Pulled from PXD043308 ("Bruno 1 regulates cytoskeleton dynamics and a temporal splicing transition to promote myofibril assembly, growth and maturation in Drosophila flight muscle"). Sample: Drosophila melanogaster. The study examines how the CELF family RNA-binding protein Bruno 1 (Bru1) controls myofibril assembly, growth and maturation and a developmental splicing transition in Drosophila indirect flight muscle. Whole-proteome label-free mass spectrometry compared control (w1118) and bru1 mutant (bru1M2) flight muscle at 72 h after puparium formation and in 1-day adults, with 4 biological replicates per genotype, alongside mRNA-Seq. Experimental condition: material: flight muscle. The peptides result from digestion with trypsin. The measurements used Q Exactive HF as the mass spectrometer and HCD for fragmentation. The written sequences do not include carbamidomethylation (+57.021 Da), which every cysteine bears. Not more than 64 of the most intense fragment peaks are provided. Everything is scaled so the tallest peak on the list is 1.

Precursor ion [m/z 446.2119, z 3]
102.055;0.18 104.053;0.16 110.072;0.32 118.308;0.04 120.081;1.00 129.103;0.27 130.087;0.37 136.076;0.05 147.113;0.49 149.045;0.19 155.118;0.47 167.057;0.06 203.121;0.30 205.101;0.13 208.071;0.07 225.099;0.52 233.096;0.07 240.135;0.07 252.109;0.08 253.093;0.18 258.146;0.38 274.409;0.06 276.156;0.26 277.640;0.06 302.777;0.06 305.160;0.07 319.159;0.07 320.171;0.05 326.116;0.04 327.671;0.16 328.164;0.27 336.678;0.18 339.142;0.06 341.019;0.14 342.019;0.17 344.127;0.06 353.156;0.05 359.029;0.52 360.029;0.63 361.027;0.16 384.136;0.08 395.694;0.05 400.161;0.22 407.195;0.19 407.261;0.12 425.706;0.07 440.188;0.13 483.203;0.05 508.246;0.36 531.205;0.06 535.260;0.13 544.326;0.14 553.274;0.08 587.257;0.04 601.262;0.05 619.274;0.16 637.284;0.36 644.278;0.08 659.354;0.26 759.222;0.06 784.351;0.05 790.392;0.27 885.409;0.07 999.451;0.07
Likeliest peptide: ISHNTFETMEK [confident, 99%]
Modifications: none | Chemical formula: C57H89N15O20S | Monoisotopic mass: 1335.6129 Da | Bond coverage: 8 of 10 | From protein: Ryanodine receptor (RyR, Q24498) | Position in protein: 1281-1291 | Organism: Drosophila melanogaster | Neutral mass: 1335.614 Da
Marked peaks: 102.055 = immonium E, 104.053 = immonium M, 110.072 = immonium H, 120.081 = immonium F, 129.103 = y(1)-H2O, 130.087 = y(1)-NH3, 147.113 = y(1), 258.146 = y(2)-H2O, 276.156 = y(2), 320.171 = b(3)-H2O, 339.142 = internal SHN, 353.156 = internal HNT, 407.195 = y(3), 440.188 = internal SHNT, 508.246 = y(4), 535.260 = b(5)-H2O, 553.274 = b(5), 587.257 = b(10)-NH3++, 619.274 = y(5)-H2O, 637.284 = y(5), 784.351 = y(6), 885.409 = y(7), 999.451 = y(8)
Apparently also in the isolation window: VMDHFIK (2+, m/z 445.23): 483.203 = b(4), 544.326 = y(4), 659.354 = y(5), 790.392 = y(6)